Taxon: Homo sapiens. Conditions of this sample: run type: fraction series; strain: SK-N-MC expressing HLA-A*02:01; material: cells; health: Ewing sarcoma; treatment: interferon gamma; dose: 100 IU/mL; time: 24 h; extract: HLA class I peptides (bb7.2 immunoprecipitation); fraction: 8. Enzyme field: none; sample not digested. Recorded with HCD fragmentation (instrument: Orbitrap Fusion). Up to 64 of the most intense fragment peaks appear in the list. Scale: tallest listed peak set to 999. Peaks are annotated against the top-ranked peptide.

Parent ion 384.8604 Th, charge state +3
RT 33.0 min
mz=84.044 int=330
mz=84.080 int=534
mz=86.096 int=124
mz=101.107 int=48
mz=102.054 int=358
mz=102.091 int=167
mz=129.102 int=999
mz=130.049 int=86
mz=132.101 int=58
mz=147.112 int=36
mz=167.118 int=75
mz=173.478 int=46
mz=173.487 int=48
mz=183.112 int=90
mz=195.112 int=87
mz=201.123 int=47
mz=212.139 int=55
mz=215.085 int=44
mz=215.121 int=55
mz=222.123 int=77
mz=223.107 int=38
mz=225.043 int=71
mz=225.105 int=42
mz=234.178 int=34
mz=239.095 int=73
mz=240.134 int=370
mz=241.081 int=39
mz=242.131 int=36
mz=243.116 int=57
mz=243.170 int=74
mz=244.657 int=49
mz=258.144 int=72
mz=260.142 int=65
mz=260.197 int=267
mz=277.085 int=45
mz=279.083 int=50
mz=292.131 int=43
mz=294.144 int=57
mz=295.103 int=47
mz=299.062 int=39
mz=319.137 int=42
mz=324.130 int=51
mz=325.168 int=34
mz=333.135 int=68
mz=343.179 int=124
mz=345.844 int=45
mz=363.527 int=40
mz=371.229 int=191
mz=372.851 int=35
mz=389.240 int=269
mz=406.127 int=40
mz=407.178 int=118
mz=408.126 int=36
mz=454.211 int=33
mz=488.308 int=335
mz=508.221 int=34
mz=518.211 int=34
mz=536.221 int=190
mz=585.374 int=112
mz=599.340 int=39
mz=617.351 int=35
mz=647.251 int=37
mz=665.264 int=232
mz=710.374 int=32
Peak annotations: {"y(1) +L": 132.101, "y(2) +K": 260.197, "y(3) +E": 389.240, "y(4) +V": 488.308, "y(4)++": 244.657, "y(5) +E": 617.351, "b(2) +KM": 260.142, "b(3) +M[+15.9949]": 407.178, "b(4) +E": 536.221, "b(5) +E": 665.264, "b(5)++": 333.135, "y(2)-NH3": 243.170, "y(3)-H2O": 371.229, "y(5)-H2O": 599.340, "b(2)-H2O": 242.131, "b(2)-NH3": 243.116, "b(3)-CH4SO": 343.179, "b(4)-H2O": 518.211, "b(5)-H2O": 647.251, "b(5)-H2O++": 324.130, "a(1)": 101.107, "parent-CH4SO+++": 363.527, "int. M[+15.9949]EE": 406.127, "int. MM[+15.9949]E": 408.126, "immonium E-H2O": 84.044, "immonium K-NH3": 84.080, "immonium L/I": 86.096, "immonium E": 102.054}
Call: KMM[+15.9949]EEVEKL
Match probability: 0.99
Mods: oxidation on M3
Molecular formula: C48H85N11O17S2
Precursor error: +2.4 ppm
Explained intensity: 54%
Source protein: DnaJ homolog subfamily C member 2 (DNAJC2, Q99543)
Position in protein: 375-383
Protein's organism: Homo sapiens
Residues whose order the peaks leave open: K1-M2